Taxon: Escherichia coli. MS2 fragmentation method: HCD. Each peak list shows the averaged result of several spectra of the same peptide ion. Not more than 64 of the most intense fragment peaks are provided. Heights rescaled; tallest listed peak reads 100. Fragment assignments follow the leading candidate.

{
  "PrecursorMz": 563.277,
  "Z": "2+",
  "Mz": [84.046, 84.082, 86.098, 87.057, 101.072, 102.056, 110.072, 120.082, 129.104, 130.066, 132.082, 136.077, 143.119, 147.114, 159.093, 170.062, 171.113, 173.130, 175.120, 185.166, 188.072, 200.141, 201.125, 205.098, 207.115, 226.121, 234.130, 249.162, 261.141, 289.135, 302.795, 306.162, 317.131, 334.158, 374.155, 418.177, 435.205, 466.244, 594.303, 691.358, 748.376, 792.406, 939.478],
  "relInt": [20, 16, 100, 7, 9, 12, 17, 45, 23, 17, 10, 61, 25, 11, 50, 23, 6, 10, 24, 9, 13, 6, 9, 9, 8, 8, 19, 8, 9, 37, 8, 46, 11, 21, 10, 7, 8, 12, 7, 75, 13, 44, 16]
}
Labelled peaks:
immonium Q-NH3: 84.046
immonium Q: 101.072
immonium F: 120.082
immonium W: 159.093
y1: 175.120
internal-GF: 205.098
internal-PQ: 226.121
a2: 306.162
b2: 334.158
b3: 435.205
y4: 466.244
y5: 594.303
y6: 691.358
y7: 792.406
y8: 939.478
Best match: WFTPQGFSR (0.99)
Mods: none
Share of listed intensity explained: 44%
Bonds covered: 6 of 8
Source protein: Maltodextrin glucosidase (malZ, P21517)
Protein's organism: Escherichia coli